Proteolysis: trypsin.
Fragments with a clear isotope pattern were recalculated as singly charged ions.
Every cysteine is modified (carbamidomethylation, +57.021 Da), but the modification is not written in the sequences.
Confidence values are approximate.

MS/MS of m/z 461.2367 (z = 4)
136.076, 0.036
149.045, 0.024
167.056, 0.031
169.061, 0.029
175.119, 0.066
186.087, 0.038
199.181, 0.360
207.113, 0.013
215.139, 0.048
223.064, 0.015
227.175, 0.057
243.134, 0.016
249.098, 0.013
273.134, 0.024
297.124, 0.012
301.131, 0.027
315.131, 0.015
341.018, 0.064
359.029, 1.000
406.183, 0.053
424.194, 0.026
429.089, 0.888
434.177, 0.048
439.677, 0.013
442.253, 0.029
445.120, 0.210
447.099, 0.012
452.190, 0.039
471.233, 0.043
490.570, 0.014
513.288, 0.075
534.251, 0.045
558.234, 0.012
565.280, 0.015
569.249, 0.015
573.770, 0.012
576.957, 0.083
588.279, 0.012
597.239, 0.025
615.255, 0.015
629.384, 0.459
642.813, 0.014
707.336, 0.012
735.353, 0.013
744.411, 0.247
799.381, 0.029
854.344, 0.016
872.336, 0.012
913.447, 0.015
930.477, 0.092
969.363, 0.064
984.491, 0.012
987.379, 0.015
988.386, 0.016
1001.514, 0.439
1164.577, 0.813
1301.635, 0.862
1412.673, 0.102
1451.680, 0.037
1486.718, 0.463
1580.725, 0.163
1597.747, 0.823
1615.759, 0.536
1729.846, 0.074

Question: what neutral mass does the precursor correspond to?
1840.918 Da, the result of (m/z minus 1.00728) times 4.

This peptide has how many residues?
It contains 16 residues.

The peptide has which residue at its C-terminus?
Arginine, R.

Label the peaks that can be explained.
y11 1301.635, y14-H2O 1597.747, y10 1164.577, y14 1615.759, y13 1486.718, y5 629.384, y9 1001.514, a2 199.181, y6 744.411, y12-NH3 1412.673, y8 930.477, y15+++ 576.957, y4-NH3 513.288, y1 175.119, b2 227.175, internal IE-CO 215.139, internal EGQH 452.190, internal GQ 186.087, immonium Y 136.076, y14-H2O++ 799.381, y3-NH3 442.253, internal HY 301.131, internal HY-CO 273.134, internal IE 243.134, internal EGQ 315.131, y8-NH3 913.447, y11-NH3++ 642.813, y13-NH3++ 735.353, y9-NH3 984.491

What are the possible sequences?
LIEGQHYAADDVAQRR (confidence 99%)

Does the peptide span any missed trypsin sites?
No cut occurred after R15, so the count is 1.

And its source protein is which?
Spectrin alpha chain isoform X1 (LOC118262349, A0A9R0DVP7, Spodoptera frugiperda), residues 537 to 552 (not unique: other genes encoding it, 1).